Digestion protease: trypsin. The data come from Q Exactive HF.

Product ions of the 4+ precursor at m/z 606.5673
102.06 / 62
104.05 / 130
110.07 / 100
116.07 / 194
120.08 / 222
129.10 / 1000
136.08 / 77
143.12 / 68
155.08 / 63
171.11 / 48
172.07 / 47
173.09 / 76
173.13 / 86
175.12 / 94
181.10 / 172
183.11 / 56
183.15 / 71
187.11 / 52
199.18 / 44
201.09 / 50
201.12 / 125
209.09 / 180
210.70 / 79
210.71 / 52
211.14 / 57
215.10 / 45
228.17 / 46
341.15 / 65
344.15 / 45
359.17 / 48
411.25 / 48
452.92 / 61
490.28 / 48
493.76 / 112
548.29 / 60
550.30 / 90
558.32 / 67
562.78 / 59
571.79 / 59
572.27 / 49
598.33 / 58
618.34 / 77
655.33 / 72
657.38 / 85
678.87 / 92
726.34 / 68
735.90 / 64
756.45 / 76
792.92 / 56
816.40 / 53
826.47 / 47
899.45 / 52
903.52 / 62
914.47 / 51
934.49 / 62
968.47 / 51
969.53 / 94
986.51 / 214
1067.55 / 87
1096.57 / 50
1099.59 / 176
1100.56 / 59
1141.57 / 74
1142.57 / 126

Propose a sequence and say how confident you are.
{"LSGQGEPGINGGPAGDLFVVFHVR": "99%"}

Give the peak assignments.
102.06 (imm(E)) | 110.07 (imm(H)) | 120.08 (imm(F)) | 173.13 (a2) | 175.12 (y1) | 183.11 (b2-H2O) | 201.12 (b2) | 341.15 (int. GEPG) | 411.25 (y3) | 452.92 (y12^3+) | 558.32 (y4) | 572.27 (b6) | 657.38 (y5) | 678.87 (y12^2+) | 726.34 (b8) | 735.90 (y14^2+) | 756.45 (y6) | 792.92 (y15^2+) | 903.52 (y7)

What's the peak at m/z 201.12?
The peak at m/z 201.12 belongs to b2, i.e. the first 2 residues (LS), charge 1+.

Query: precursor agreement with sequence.
Calculated m/z: 606.5671; error: +0.3 ppm.